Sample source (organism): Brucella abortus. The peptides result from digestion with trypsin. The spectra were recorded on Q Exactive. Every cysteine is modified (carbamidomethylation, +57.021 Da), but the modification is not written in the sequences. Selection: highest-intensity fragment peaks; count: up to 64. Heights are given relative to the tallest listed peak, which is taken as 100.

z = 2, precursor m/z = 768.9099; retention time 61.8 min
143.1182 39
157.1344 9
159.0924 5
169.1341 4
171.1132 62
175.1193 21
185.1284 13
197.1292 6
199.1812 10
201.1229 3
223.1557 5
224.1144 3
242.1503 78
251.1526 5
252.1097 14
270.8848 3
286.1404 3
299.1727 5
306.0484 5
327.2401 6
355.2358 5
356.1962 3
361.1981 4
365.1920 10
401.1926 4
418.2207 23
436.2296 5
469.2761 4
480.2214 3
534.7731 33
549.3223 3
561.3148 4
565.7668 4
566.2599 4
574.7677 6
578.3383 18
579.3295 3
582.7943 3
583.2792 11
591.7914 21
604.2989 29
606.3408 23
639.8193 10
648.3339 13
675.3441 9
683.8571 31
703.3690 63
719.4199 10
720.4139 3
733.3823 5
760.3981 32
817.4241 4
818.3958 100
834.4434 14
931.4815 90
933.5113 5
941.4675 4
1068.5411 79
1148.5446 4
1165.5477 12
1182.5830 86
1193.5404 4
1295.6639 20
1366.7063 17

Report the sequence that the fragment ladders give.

The precursor is at m/z 768.9099, its charge is 2+, and its neutral mass is 1535.805 Da.

y ladder, read from the C-terminal end, beginning with water plus a proton (19.018):
y1 175.1193: +156.1015 = R
y2 361.1981: +186.0788 = W
y3 418.2207: +57.0226 = G
y4 604.2989: +186.0782 = W
y5 703.3690: +99.0701 = V
y6 818.3958: +115.0268 = D
y7 931.4815: +113.0857 = L/I
y8 1068.5411: +137.0596 = H
y9 1182.5830: +114.0419 = N
y10 1295.6639: +113.0809 = L/I
y11 1366.7063: +71.0424 = A
MH+ minus the last y ion: 170.11 = a gap that fits A + V, or G + L/I (order open)

b series read N-terminus first; origin at a proton (1.007):
b2 171.1132: +170.1059 = a gap that fits A + V, or G + L/I (order open)
b3 242.1503: +71.0371 = A
b4 355.2358: +113.0855 = L/I
b5 469.2761: +114.0403 = N
b6 606.3408: +137.0647 = H
b7 719.4199: +113.0791 = L/I
b8 834.4434: +115.0235 = D
b9 933.5113: +99.0679 = V

These steps get as far as {170.1059}ALNHLDVWGWR, leaving the gaps open. L stands for leucine or isoleucine, which have the same mass.

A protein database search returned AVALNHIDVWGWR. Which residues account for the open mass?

170.1059 Da is AV, whose residues add up to 170.106.
Whole peptide: calculated 1535.800 Da, measured 1535.805.

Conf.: high
Peaks accounted for: 175.1193 = y1, 361.1981 = y2, 418.2207 = y3, 604.2989 = y4, 703.3690 = y5, 818.3958 = y6, 931.4815 = y7, 1068.5411 = y8, 534.7731 = y8 2+, 1182.5830 = y9, 591.7914 = y9 2+, 1295.6639 = y10, 648.3339 = y10 2+, 1366.7063 = y11, 683.8571 = y11 2+, 733.3823 = y12 2+, 171.1132 = b2, 242.1503 = b3, 355.2358 = b4, 469.2761 = b5, 606.3408 = b6, 719.4199 = b7, 834.4434 = b8, 933.5113 = b9, 401.1926 = y3-NH3, 1165.5477 = y9-NH3, 582.7943 = y9-H2O 2+, 583.2792 = y9-NH3 2+, 639.8193 = y10-NH3 2+, 675.3441 = y11-NH3 2+, 817.4241 = b8-NH3, 143.1182 = a2, 327.2401 = a4, 578.3383 = a6, 760.3981 = precursor-NH3 2+, 157.1344 = int AL-CO, 185.1284 = int AL, 223.1557 = int HI-CO, 224.1144 = int NH-CO, 251.1526 = int HI, 252.1097 = int NH, 299.1727 = int ALN, 365.1920 = int LNH, 436.2296 = int ALNH, 480.2214 = int NHID, 159.0924 = W immonium